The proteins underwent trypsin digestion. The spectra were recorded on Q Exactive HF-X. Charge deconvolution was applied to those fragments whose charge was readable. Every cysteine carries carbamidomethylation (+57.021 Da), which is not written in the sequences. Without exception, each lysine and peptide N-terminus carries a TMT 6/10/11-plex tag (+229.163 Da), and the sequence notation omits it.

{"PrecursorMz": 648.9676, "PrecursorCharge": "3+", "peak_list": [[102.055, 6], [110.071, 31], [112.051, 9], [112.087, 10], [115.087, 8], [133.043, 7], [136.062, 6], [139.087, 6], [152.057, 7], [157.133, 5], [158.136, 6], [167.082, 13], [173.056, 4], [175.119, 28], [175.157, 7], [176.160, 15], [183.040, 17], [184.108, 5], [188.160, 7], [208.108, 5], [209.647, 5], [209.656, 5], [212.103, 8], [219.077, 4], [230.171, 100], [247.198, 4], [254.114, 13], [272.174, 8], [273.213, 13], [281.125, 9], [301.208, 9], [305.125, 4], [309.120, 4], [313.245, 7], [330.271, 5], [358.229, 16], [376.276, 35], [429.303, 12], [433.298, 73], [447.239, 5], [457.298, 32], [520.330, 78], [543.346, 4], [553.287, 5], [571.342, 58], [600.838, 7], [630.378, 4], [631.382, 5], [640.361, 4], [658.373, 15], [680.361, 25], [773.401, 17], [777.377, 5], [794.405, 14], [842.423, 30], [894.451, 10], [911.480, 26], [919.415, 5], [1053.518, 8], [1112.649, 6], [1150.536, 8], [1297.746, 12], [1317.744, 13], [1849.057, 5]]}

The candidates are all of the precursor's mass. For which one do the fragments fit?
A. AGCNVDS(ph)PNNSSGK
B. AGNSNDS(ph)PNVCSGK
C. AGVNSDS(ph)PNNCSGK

C
Per candidate, the matched b and y ions number 5 for A, 7 for B and 11 for C.

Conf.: 0.99
Identified fragments: 133.04 [C(cam) immonium], 184.11 [PN-CO internal], 212.10 [PN internal], 230.17 [tag ion], 273.21 [a1], 301.21 [b1], 358.23 [b2], 376.28 [y1], 429.30 [a3], 433.30 [y2], 457.30 [b3], 520.33 [y3], 543.35 [a4], 571.34 [b4], 630.38 [a5], 640.36 [b5-H2O], 658.37 [b5], 680.36 [y4], 773.40 [b6], 777.38 [y5-NH3], 794.41 [y5], 842.42 [b7-H3PO4], 1053.52 [b9-H3PO4]